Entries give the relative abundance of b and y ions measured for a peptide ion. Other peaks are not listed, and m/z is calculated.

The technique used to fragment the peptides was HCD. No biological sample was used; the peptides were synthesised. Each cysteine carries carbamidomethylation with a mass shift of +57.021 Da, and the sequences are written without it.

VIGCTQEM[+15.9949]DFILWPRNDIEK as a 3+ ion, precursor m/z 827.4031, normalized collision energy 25
147.1128 8 y1
213.1598 42 b2
270.1812 8 b3
389.2395 4 y3
430.2119 5 b4
436.2352 6 y7 2+
529.2749 9 y8 2+
585.8170 4 y9 2+
773.4066 5 y12 2+
846.9243 12 y13 2+
871.4632 15 y7
911.4456 21 y14 2+
975.4749 21 y15 2+
1025.9988 38 y16 2+
1057.5425 9 y8
1103.0270 17 b18 2+
1106.0140 9 y17 2+
1134.5248 100 y18 2+
1170.6266 5 y9

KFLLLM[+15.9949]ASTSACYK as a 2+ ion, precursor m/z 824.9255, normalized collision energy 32
147.1128 46 y1
276.1707 35 b2
310.1761 55 y2
389.2547 63 b3
470.2068 64 y3
502.3388 68 b4
541.2439 27 y4
615.4229 51 b5
628.2759 36 y5
729.3236 38 y6
816.3557 88 y7
833.4954 13 b7
887.3928 100 y8
1034.4281 87 y9
1147.5122 84 y10
1179.6442 9 b11
1260.5963 37 y11
1373.6803 21 y12
1502.7382 7 b13

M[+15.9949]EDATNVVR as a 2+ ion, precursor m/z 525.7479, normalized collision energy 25
175.1190 22 y1
274.1874 27 y2
277.0853 45 b2
294.6768 1 y5 2+
330.1954 1 y6 2+
373.2558 11 y3
387.7089 1 y7 2+
392.1122 27 b3
452.2302 1 y8 2+
463.1493 14 b4
487.2987 29 y4
564.1970 3 b5
588.3464 46 y5
659.3835 45 y6
678.2399 2 b6
774.4105 100 y7
777.3083 5 b7
876.3768 2 b8
903.4531 18 y8